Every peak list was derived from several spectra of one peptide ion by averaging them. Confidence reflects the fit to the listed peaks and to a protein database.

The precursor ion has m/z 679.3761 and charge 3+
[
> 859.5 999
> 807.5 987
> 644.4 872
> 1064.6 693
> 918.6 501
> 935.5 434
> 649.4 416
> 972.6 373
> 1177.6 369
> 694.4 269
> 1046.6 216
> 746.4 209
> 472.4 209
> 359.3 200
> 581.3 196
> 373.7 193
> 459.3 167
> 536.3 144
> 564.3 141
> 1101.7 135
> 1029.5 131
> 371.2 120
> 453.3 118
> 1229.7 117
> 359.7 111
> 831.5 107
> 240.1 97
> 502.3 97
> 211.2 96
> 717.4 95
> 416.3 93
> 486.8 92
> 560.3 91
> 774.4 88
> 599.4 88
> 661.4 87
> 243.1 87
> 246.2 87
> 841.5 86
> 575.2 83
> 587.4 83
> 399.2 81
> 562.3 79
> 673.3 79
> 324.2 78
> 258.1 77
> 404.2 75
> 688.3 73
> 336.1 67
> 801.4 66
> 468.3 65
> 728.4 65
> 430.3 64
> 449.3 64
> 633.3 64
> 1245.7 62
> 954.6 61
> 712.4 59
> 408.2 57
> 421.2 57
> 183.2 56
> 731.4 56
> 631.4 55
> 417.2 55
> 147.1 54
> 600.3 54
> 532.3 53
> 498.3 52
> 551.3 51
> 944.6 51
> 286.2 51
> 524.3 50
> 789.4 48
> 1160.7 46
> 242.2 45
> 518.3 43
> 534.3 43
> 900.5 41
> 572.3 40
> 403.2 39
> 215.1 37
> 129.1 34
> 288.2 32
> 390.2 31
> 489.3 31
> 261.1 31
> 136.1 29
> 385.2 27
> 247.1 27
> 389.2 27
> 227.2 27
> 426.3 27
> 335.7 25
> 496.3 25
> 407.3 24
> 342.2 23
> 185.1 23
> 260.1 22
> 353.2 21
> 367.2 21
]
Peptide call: LKEMFPIIEQYGDILVK, firm
Mods: none | Calculated monoisotopic mass: 2035.1064 Da | Share of listed intensity explained: 69% | Residues whose order the peaks leave open: L1-K2
Ion assignments: y1+ 147.1, y2+ 246.2, y3+ 359.3, y4+ 472.4, y5+ 587.4, y6+ 644.4, y7+ 807.5, y7++ 404.2, y8+ 935.5, y8++ 468.3, y9+ 1064.6, y10+ 1177.6, y12++ 694.4, b2+ 242.2, b3+ 371.2, b4+ 502.3, b5+ 649.4, b6+ 746.4, b6++ 373.7, b7+ 859.5, b7++ 430.3, b8+ 972.6, b8++ 486.8, b9+ 1101.7, b9++ 551.3, b10+ 1229.7, y8-NH3+ 918.6, y8-H2O++ 459.3, y9-H2O+ 1046.6, y10-NH3+ 1160.7, b3-H2O+ 353.2, b5-H2O+ 631.4, b6-H2O+ 728.4, b7-H2O+ 841.5, b8-H2O+ 954.6, a7+ 831.5, Imm-Y 136.1

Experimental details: Derived from Rattus norvegicus. Precursor fragmentation: CID. Fragment m/z values are accurate only to about 0.5.